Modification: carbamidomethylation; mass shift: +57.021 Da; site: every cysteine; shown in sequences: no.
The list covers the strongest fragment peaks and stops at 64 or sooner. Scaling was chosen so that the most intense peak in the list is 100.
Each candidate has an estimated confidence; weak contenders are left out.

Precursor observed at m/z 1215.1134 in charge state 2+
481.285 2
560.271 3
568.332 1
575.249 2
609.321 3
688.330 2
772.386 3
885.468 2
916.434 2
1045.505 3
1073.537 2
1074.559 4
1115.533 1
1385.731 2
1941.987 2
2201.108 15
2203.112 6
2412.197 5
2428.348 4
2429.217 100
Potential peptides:
1) LDPYAQDLQAQLTSLYESFVK (0.99)
Modified residues: none
Chemical formula: C111H169N25O36
Precursor error: -1.6 ppm
Intensity explained: 83%
Observed mass: 2428.212 Da
Residues the ladder does not order: L1-D2, P3-A5, D7-L8, Q11-L12, T13-S14, E17-K21
Marked peaks: b5 at 560.271, int(PYAQD) at 575.249, y5 at 609.321, b6 at 688.330, y6 at 772.386, y7 at 885.468, b8 at 916.434, y9 at 1073.537, b10 at 1115.533, y12 at 1385.731, y19 at 2201.108, p at 2429.217

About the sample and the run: The digestion used trypsin. Tandem mass spectra were obtained on timsTOF Pro.